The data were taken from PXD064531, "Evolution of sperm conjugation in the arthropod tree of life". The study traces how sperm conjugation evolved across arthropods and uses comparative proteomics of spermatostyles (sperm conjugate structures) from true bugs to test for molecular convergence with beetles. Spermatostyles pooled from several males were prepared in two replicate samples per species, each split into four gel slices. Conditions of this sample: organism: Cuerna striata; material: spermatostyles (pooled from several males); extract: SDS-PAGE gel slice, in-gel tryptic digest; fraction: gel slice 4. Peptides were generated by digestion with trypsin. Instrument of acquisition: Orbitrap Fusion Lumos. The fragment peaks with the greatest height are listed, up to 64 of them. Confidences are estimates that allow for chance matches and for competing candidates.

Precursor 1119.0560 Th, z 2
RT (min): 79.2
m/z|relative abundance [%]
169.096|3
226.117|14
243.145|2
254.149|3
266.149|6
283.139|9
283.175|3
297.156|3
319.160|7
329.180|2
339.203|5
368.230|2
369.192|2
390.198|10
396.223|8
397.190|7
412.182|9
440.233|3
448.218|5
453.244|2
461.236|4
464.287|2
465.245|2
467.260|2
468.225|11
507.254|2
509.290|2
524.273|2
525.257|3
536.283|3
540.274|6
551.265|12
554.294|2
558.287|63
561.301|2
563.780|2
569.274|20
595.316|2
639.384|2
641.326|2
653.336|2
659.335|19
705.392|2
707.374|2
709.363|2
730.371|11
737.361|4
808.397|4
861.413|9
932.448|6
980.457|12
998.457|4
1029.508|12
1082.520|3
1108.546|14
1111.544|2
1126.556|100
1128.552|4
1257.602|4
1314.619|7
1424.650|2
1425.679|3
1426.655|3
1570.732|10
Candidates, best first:
- ASLGPQLGAQGMPPAMATPAAGDK (medium)
- ASIGPQLGAQGMPPAMATPAAGDK (very low)
Ions assigned (top candidate):
* 319.160 = y3
* 390.198 = y4
* 461.236 = y5
* 558.287 = y6
* 659.335 = y7
* 730.371 = y8
* 861.413 = y9
* 932.448 = y10
* 1029.508 = y11
* 1126.556 = y12
* 563.780 = y12^2
* 1257.602 = y13
* 1314.619 = y14
* 1570.732 = y17
* 329.180 = b4
* 554.294 = b6
* 1111.544 = b12
* 540.274 = y6-18
* 641.326 = y7-18
* 1108.546 = y12-18
* 1424.650 = y15-18
* 254.149 = b3-18
* 536.283 = b6-18
* 707.374 = b8-17
* 169.096 = internal-PA
* 226.117 = internal-PQ
* 266.149 = internal-PPA
* 283.139 = internal-GPQ
* 297.156 = internal-PAAG
* 339.203 = internal-PQL
* 396.223 = internal-LGPQ
* 397.190 = internal-MPPA
* 412.182 = internal-PAAGD
* 467.260 = internal-PQLGA
* 468.225 = internal-PPAMA
* 569.274 = internal-PPAMAT
* 595.316 = internal-PQLGAQ